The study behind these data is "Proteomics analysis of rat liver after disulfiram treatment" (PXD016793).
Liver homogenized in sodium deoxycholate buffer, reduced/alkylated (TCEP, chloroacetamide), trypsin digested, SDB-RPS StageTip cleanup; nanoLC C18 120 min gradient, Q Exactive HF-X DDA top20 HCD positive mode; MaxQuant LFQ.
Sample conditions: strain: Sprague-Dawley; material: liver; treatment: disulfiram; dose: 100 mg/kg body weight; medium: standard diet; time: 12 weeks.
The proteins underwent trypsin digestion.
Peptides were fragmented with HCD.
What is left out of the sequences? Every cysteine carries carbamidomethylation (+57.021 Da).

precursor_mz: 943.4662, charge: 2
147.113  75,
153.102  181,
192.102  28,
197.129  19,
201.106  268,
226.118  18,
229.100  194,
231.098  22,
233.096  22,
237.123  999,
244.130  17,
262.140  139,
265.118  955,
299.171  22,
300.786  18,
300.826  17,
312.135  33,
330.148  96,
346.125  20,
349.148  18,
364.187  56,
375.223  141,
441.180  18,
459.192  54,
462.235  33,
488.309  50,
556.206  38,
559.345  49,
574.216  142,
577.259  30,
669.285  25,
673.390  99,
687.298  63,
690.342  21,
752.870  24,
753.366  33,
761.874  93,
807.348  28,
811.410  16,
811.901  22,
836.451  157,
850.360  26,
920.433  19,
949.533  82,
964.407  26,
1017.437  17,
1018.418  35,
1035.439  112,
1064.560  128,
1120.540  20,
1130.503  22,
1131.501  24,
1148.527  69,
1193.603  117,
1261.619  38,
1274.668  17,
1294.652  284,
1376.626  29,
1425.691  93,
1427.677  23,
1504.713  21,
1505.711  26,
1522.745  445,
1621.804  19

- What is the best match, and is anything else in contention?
  TYVPMTEDIYNAIIDK
Match probability: 0.99

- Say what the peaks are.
  147.113 = y1; 197.129 = internal VP; 201.106 = internal PM-CO; 229.100 = internal PM; 231.098 = internal TE; 233.096 = internal MT; 237.123 = a2; 244.130 = y2-H2O; 262.140 = y2; 265.118 = b2; 299.171 = internal NAI; 312.135 = internal PMT-H2O; 330.148 = internal PMT; 346.125 = internal TED; 349.148 = internal YNA; 364.187 = b3; 375.223 = y3; 459.192 = internal PMTE; 462.235 = internal IYNA; 488.309 = y4; 559.345 = y5; 574.216 = internal PMTED; 673.390 = y6; 687.298 = internal PMTEDI; 752.870 = y13-H2O^2; 753.366 = y13-NH3^2; 761.874 = y13^2; 811.410 = y14^2; 836.451 = y7; 949.533 = y8; 1064.560 = y9; 1193.603 = y10; 1294.652 = y11; 1425.691 = y12; 1505.711 = y13-NH3; 1522.745 = y13; 1621.804 = y14

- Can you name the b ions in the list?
  b2 and b3.

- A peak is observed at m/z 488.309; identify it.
  You are looking at y4 at m/z 488.309, which corresponds to the last 4 residues (IIDK), charge 1+.

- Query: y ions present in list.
  y1, y2, y3, y4, y5, y6, y7, y8, y9, y10, y11, y12, y13 and y14.